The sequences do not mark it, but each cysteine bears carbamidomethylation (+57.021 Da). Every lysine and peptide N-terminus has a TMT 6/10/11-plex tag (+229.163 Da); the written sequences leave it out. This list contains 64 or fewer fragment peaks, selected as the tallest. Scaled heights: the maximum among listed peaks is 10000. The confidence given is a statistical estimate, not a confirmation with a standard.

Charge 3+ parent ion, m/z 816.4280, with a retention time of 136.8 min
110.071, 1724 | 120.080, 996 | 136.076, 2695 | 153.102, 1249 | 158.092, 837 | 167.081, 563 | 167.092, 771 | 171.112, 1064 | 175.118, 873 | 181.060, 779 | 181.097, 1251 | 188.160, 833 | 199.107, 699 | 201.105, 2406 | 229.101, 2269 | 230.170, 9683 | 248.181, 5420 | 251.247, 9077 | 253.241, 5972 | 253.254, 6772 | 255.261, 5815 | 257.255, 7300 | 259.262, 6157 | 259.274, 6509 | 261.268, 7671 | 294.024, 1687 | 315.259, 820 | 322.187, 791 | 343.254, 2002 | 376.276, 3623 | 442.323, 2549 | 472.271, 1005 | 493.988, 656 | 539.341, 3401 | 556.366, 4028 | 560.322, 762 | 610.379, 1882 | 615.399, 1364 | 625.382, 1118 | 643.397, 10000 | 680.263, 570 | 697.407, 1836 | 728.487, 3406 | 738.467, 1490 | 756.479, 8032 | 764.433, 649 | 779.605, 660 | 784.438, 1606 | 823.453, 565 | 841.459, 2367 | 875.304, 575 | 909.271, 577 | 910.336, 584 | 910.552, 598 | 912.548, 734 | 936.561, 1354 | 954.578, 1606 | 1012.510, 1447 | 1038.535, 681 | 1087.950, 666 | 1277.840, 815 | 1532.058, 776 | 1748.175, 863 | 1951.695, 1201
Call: LVNSLPTPMYNM(+15.99)GSSAYK (confidence 0.55) or LVNSLPTPM(+15.99)YNMGSSAYK (confidence 0.45)
The site of the modification is ambiguous.
Fragment annotation, taking the likeliest candidate:
y1 +K: 376.276
y2 +Y: 539.341
y3 +A: 610.379
y4 +S: 697.407
y5 +S: 784.438
y6 +G: 841.459
b1 +L: 343.254
b2 +V: 442.323
b3 +N: 556.366
b4 +S: 643.397
b5 +L: 756.479
b7 +PT: 954.578
y6-H2O: 823.453
y8-CH4SO: 1038.535
b4-H2O: 625.382
b5-H2O: 738.467
b7-H2O: 936.561
a1: 315.259
a4: 615.399
a5: 728.487
immonium Y: 136.076
intact tag: 230.170

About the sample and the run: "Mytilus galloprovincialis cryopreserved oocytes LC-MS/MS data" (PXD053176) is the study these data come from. Species of origin: Mytilus galloprovincialis. Experimental condition: material: oocytes; multiplexed conditions: seawater control, DMSO 1.5 M, ethylene glycol 1.5 M, each cryoprotectant with flash freezing or monitored slow freezing; fraction: 8. enzyme=trypsin. Data acquired on LTQ Orbitrap Elite.